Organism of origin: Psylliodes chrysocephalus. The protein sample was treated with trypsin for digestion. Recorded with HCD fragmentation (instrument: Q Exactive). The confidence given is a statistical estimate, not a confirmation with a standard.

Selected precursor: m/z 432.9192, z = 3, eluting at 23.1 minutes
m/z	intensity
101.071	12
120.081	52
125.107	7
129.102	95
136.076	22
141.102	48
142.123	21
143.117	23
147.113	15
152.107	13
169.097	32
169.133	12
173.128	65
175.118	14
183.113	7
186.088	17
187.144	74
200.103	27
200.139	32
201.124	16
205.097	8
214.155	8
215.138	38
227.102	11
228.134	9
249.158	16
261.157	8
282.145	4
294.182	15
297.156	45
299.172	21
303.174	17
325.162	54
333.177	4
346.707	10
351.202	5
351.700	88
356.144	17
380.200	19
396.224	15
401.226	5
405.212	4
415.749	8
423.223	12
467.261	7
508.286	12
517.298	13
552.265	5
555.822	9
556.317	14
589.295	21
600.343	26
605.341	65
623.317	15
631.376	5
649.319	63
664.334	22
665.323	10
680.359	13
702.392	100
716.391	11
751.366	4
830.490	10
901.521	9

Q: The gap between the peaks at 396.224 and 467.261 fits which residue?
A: They sit 71.037 apart, and that matches alanine (A) (residue mass 71.037).

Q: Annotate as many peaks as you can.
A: 101.07 = Imm-Q | 120.08 = Imm-F | 141.10 = a(2) | 169.10 = b(2) | 175.12 = y(1) | 282.15 = int. PPS | 297.16 = b(3) | 299.17 = int. AQV | 303.17 = y(5)^2 | 346.71 = b(7)^2 | 351.70 = y(6)^2 | 396.22 = b(4) | 415.75 = y(7)^2 | 467.26 = b(5) | 508.29 = y(4) | 555.82 = y(10)-H2O^2 | 556.32 = y(10)-NH3^2 | 600.34 = y(11)^2 | 605.34 = y(5) | 702.39 = y(6) | 830.49 = y(7) | 901.52 = y(8)

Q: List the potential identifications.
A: PAQVAKPPSFVR (almost certain)

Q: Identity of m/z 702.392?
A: m/z 702.392 = y(6); the last 6 residues (PPSFVR), charge 1+.

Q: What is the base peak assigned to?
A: At m/z 702.392 the ion is y(6), which denotes the last 6 residues (PPSFVR), charge 1+.